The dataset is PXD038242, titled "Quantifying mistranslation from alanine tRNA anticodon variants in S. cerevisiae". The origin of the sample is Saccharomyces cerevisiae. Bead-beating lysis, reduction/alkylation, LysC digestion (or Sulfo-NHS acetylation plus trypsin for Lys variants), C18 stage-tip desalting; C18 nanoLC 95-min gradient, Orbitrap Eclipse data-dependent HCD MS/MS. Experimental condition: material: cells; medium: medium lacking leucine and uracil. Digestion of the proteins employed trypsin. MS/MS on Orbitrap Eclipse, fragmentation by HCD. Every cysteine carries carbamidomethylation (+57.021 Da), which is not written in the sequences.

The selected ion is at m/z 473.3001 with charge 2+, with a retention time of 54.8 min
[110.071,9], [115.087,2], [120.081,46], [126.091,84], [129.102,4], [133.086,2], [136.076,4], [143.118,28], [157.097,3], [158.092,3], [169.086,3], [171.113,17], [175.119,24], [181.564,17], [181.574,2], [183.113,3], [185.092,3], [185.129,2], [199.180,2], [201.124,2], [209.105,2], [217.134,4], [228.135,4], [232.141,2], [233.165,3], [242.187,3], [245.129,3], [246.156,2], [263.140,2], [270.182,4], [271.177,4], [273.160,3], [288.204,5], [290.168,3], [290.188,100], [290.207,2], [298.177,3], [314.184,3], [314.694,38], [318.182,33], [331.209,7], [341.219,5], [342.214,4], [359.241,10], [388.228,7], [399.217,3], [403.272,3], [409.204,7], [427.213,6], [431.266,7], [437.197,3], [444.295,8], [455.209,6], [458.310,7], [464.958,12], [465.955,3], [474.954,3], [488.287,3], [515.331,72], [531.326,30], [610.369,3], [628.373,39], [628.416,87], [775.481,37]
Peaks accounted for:
175.119	y1+ +R
288.204	y2+ +L
359.241	y3+ +A
458.310	y4+ +V
515.331	y5+ +G
628.416	y6+ +I
775.481	y7+ +F
318.182	b2+ +K(+42.01)F
431.266	b3+ +I
488.287	b4+ +G
158.092	y1-NH3+
271.177	y2-NH3+
342.214	y3-NH3+
143.118	a1+
290.188	a2+
403.272	a3+
129.102	int GV-CO
157.097	int GV
171.113	int IG
185.129	int AL
228.135	int GVA
270.182	int IGV
341.219	int IGVA
120.081	imm. F
126.091	imm. K(ac)-NH3
Hits:
- K(+42.01)FIGVALR (98%)
Chemical formula: C45H76N12O10
Explained intensity: 70%
Cleavages seen: 7 of 7
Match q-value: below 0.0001
From protein: Large ribosomal subunit protein bL27m (MRP7, P12687)
Residues: 105-112
Organism: Saccharomyces cerevisiae
Neutral mass: 944.586 Da